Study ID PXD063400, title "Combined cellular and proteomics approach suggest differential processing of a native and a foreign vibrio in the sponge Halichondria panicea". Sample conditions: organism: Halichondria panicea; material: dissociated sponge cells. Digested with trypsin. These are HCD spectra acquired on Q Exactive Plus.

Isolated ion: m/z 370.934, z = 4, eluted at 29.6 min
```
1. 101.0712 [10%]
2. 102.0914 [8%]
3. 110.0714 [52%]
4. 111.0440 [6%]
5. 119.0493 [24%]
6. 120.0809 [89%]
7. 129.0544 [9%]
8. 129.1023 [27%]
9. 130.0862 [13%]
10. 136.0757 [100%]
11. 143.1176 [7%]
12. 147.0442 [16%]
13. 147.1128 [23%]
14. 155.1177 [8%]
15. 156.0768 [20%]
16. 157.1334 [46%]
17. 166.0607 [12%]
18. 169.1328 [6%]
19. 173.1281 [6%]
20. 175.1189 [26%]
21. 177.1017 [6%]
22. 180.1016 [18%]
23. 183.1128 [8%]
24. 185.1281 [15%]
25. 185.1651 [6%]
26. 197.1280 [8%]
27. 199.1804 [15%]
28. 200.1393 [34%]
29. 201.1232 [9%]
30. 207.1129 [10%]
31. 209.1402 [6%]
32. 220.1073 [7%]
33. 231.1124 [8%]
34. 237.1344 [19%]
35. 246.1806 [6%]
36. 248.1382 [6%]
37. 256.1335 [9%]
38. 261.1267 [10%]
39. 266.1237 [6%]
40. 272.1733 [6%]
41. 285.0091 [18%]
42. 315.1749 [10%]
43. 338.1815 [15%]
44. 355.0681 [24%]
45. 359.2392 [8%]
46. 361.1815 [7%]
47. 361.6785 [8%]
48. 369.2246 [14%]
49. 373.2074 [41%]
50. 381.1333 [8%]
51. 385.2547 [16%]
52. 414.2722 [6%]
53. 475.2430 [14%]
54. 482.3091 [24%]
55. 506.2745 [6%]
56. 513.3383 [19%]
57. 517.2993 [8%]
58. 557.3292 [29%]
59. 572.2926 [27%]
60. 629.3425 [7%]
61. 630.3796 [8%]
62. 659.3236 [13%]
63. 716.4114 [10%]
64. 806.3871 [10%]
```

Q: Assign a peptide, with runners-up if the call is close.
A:
- YVHQFFSPHYR (confident)

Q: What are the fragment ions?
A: 101.0712 imm Q, 110.0714 imm H, 120.0809 imm F, 136.0757 imm Y, 175.1189 y1, 338.1815 y2, 361.1815 y8^3, 475.2430 y3, 572.2926 y4, 659.3236 y5, 806.3871 y6

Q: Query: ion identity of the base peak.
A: mz=136.0757; ion=imm Y; description=the immonium ion of tyrosine

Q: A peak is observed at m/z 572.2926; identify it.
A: What appears at m/z 572.2926 is y4, namely the last 4 residues (PHYR), charge 1+.

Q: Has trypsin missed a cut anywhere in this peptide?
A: Zero missed sites.